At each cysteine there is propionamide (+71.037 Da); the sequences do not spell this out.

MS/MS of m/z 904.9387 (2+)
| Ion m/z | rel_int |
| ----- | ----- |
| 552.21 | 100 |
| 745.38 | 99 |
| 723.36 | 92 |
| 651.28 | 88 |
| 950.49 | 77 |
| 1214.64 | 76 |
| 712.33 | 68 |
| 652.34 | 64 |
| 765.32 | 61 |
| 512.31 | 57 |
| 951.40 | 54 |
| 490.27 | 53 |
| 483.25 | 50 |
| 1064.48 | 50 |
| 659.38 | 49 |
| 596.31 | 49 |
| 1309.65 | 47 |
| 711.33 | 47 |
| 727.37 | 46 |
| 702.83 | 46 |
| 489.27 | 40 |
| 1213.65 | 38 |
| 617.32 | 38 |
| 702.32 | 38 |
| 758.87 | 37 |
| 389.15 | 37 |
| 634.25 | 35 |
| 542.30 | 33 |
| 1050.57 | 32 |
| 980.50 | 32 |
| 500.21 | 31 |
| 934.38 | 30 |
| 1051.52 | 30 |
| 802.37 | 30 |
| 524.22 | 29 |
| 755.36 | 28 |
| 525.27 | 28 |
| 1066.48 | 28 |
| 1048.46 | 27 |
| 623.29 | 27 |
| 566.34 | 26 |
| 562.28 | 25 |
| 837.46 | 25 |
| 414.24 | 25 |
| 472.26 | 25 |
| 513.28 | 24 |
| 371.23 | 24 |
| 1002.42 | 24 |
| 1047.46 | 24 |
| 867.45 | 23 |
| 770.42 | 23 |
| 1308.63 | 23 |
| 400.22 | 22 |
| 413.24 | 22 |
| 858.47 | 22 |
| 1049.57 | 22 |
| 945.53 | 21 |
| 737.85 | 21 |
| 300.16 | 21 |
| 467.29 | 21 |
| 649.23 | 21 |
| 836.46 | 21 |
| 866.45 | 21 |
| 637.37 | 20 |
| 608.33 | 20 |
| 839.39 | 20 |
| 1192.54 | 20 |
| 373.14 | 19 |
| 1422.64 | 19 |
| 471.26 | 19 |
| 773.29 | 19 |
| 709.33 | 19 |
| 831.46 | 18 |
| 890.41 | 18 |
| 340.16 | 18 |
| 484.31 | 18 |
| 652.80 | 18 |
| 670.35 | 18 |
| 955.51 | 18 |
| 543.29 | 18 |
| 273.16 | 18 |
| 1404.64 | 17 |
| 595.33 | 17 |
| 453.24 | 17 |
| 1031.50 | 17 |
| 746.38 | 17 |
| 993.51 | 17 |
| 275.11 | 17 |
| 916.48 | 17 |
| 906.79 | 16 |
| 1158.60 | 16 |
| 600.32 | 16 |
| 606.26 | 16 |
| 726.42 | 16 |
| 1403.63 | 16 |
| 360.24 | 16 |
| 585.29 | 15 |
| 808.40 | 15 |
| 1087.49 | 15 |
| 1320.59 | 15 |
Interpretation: VCN[Deamidated]YVNWIQQTIAAN (95%)
Modifications: deamidation on N3 | Formula: C80H121N21O25S | Calculated mass: 1807.8563 Da | Precursor mass error: +3.6 ppm | Explained intensity: 30% | Bond coverage: 8 of 14 | Taxon: Sus scrofa | Measured neutral mass: 1807.863 Da
Annotation:
489.27	y5
617.32	y6
745.38	y7
858.47	y8
1158.60	y10
389.15	b3
552.21	b4
651.28	b5
765.32	b6
951.40	b7
1064.48	b8
1192.54	b9
1320.59	b10
471.26	y5-H2O
727.37	y7-H2O
634.25	b5-NH3
934.38	b7-NH3
1047.46	b8-NH3
1403.63	b11-H2O
524.22	a4
623.29	a5
513.28	int. VNWI
1048.46	b8-NH3 iso1
1404.64	b11-H2O iso1

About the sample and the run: This sample is of Homo sapiens origin. Sample conditions: material: cerebral cortex; clinical group: chronic traumatic encephalopathy; extract: sarkosyl-insoluble fraction. The proteins underwent trypsin digestion. Instrument = timsTOF Pro.